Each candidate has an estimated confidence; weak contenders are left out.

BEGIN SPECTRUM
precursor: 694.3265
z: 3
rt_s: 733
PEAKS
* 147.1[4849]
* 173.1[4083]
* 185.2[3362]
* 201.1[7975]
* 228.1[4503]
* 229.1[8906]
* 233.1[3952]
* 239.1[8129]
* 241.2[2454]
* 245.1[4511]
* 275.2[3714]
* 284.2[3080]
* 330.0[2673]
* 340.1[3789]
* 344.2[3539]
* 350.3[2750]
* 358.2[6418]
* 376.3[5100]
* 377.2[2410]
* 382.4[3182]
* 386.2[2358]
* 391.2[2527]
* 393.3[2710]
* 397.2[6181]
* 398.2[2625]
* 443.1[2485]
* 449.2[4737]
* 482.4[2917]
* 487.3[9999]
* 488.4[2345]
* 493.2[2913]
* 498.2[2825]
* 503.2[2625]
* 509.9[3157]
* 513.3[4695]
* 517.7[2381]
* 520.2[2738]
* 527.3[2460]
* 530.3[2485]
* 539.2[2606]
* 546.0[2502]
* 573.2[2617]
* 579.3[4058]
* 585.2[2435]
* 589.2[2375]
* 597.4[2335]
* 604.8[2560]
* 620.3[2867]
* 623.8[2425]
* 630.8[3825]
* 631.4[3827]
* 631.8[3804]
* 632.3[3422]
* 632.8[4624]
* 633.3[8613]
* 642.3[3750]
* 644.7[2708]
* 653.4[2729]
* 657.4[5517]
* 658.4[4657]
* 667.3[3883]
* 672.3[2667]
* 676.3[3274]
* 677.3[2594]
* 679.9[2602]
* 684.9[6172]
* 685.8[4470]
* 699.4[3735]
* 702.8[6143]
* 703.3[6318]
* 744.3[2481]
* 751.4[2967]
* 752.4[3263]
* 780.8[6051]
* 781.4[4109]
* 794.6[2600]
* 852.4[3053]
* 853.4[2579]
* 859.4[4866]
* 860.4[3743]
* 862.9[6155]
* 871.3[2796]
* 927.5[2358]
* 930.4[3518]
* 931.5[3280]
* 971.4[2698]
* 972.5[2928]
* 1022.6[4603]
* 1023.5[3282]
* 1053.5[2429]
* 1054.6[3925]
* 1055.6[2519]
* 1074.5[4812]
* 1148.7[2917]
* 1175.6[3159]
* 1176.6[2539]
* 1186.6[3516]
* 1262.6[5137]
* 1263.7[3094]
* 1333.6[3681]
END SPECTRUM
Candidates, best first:
#1 LDEYGVAASTGSAC[Carbamidomethyl]SVHTQK	99%
Mods: carbamidomethylation on C14
Formula: C86H137N25O33S
Monoisotopic mass: 2079.9531 Da
Precursor error: +2.2 ppm
Matched intensity: 28%
Bonds covered: 16 of 19
From protein: cysteine desulfurase (Nmar_0341, A9A453)
Location: 308-327
Precursor neutral mass: 2079.958 Da
Order taken from the database: L1-D2, G11-S12, S15-V16
Explained peaks: y(1) 147.1, a(2) 201.1, b(2) 229.1, y(2) 275.2, y(6)++ 350.3, b(3) 358.2, y(3) 376.3, a(4) 493.2, b(4)-H2O 503.2, y(4) 513.3, y(13)++ 667.3, y(6) 699.4, y(14)++ 703.3, y(15)++ 752.4, y(16)++ 780.8, y(7) 859.4, y(8) 930.4, y(10) 1074.5, y(11) 1175.6, y(11) isotope 1176.6, y(12) 1262.6, y(12) isotope 1263.7, y(13) 1333.6

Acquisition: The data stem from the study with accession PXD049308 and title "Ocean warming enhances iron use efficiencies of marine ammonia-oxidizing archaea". The sample was obtained from Nitrosopumilus maritimus SCM1. Sample details: strain: SCM1; material: whole cells; medium: trace metal clean medium with 1 mM ammonia. Proteins were cut into peptides with trypsin. For these measurements the instrument was Orbitrap Fusion. Expect fragment mass errors of up to 0.5 m/z.